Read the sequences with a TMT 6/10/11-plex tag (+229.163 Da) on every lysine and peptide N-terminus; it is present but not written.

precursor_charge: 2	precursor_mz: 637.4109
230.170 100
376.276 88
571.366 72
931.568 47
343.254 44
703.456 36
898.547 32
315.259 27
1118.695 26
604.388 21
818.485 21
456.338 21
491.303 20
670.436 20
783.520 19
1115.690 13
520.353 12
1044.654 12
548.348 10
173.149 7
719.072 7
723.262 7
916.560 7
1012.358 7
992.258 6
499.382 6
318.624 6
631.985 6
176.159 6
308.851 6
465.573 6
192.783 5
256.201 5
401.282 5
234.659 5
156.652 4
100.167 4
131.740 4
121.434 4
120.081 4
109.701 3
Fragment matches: 376.276 [y1 +K], 491.303 [y2 +D], 604.388 [y3 +L], 703.456 [y4 +V], 818.485 [y5 +D], 931.568 [y6 +L], 343.254 [b1 +I], 456.338 [b2 +L], 571.366 [b3 +D], 670.436 [b4 +V], 783.520 [b5 +L], 898.547 [b6 +D], 315.259 [a1], 230.170 [tag ion]
First choice: ILDVLDK [fair]; alternatively IIDVIDK [speculative]
The I/L forms fit the peaks equally well.
Measured neutral mass: 1272.807 Da

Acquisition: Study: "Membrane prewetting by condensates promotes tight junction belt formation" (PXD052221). The material is from Canis lupus familiaris. Conditions of this sample: strain: MDCK-II. The protease used was trypsin. What were the spectra measured on? Orbitrap Fusion Lumos.